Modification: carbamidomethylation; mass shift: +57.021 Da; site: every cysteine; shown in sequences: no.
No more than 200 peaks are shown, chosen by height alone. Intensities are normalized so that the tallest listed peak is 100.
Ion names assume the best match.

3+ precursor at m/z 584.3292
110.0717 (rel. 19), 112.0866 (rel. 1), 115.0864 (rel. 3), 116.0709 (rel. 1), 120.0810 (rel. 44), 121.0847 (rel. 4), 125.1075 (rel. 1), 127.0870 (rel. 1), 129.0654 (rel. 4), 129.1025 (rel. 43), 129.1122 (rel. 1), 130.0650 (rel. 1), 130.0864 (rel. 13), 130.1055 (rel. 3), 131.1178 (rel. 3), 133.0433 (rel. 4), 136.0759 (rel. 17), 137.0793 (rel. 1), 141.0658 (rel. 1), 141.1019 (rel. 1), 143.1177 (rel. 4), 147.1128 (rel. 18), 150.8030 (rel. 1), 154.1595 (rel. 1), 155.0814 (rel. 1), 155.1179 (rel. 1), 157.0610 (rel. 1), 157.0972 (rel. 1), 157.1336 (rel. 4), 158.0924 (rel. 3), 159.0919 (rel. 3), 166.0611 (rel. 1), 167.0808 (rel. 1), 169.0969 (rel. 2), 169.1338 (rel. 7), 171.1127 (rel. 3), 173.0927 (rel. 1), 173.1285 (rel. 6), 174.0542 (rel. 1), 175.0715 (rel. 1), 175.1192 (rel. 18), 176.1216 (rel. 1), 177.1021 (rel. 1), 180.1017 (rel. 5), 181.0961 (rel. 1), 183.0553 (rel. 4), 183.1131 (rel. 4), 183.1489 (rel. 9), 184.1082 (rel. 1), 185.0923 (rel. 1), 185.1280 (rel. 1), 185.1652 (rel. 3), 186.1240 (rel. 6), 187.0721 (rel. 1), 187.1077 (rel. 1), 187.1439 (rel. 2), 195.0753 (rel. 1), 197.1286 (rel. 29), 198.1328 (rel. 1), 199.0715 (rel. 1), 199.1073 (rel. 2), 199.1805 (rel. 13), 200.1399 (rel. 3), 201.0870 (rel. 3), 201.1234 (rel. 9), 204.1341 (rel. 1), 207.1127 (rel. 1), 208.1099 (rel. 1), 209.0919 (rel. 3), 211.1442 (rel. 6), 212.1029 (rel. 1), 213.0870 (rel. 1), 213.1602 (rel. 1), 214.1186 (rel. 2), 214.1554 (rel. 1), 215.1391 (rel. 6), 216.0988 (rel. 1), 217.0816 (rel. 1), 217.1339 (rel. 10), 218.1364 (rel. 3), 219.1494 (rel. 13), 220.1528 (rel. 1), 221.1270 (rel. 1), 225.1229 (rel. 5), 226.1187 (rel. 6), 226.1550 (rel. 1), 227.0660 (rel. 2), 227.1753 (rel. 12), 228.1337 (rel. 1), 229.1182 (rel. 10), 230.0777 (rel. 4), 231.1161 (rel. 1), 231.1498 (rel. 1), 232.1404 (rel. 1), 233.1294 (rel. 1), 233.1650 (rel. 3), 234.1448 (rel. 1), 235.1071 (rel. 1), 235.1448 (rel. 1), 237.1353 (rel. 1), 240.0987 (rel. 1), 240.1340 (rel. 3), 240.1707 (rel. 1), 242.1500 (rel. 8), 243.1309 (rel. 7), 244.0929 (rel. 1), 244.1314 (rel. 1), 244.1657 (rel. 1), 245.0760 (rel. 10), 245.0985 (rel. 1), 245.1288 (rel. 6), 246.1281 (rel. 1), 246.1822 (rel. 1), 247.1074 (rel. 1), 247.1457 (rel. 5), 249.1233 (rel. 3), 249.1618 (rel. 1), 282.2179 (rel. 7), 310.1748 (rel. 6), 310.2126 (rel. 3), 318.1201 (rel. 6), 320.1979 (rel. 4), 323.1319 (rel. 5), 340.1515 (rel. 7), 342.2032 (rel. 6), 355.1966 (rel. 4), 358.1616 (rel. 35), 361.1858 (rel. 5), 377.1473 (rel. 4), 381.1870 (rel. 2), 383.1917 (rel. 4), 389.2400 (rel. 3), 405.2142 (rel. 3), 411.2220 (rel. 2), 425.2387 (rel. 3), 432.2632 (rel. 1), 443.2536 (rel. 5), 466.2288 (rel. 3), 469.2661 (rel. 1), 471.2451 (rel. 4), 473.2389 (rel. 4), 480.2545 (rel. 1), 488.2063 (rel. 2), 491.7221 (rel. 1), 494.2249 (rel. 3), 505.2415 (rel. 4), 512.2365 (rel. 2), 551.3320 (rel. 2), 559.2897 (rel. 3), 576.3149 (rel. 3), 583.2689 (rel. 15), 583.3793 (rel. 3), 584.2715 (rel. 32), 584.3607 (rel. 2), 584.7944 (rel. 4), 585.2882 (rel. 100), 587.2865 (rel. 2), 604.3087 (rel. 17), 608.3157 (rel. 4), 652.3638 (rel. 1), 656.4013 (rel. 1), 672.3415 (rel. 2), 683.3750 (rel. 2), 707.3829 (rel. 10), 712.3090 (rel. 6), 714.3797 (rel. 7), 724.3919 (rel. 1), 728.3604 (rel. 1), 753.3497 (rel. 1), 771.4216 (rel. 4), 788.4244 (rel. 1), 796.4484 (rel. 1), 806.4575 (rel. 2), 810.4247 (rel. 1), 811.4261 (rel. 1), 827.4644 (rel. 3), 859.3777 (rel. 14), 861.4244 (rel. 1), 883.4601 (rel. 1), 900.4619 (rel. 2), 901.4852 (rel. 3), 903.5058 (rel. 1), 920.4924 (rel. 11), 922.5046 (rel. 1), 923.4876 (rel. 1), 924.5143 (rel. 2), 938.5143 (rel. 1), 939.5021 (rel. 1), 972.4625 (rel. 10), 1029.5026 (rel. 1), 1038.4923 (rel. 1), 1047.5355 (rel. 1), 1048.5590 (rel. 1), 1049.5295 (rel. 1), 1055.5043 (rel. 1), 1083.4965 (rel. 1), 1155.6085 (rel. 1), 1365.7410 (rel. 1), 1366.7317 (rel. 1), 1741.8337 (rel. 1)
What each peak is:
* 147.1128 = y1 +K
* 310.1748 = y2 +Y
* 473.2389 = y3 +Y
* 714.3797 = y5 +LQ
* 827.4644 = y6 +I
* 1155.6085 = y9 +AEQ
* 1365.7410 = y11 +PI
* 683.3750 = y11++
* 201.1234 = b2 +LS
* 242.1500 = b5++ +GKP
* 796.4484 = b8 +IAE
* 924.5143 = b9 +Q
* 129.1025 = y1-H2O
* 130.0864 = y1-NH3
* 183.1131 = b2-H2O
* 240.1340 = b3-H2O
* 173.1285 = a2
* 136.0759 = Y immonium
* 137.0793 = Y immonium iso1
Likeliest peptide: LSGKPIAEQILQYYK - high
Mods: none; Chemical formula: C82H131N19O23; Mass error: -0.4 ppm; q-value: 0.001

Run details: Species listed for the study: Spodoptera frugiperda and Trichoplusia ni. The enzyme used for digestion was trypsin. Fragment m/z values are singly charged equivalents where a charge could be assigned, and as recorded otherwise.